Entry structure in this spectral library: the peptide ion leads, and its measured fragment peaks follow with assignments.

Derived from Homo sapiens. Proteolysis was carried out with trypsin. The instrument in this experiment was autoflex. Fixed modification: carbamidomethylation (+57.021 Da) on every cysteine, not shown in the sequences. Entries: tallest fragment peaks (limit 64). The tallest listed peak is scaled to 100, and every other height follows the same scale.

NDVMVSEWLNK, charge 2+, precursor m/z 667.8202
198.083 13
202.080 18 a2
230.076 58 b2
272.177 12
274.101 16
296.133 11
301.152 13 a3
312.152 13
314.126 12
329.142 49 b3
352.188 13
380.174 11
381.119 13
403.132 13
404.232 11
409.722 11
431.185 11
431.751 12
439.698 11
449.163 11
459.182 11
479.176 11
486.212 13
498.280 15
500.180 19
507.255 16
547.228 20
553.255 12
557.243 11
558.259 52
560.318 31 y4
581.827 16
582.329 68
588.307 11
589.303 17
597.293 15
600.268 11
616.291 13
632.295 13
633.276 28
637.331 18
655.392 25
656.382 13
688.221 11
770.483 14
776.395 100 y6
809.465 14
813.951 11
817.445 11
818.448 17
819.438 18
855.495 12
875.464 95 y7
878.423 12
910.500 14
947.475 21
954.506 12
967.528 21
1006.506 78 y8
1008.481 18
1045.536 14
1105.574 14 y9
1106.574 23
1230.589 13
Posterior probability: 99%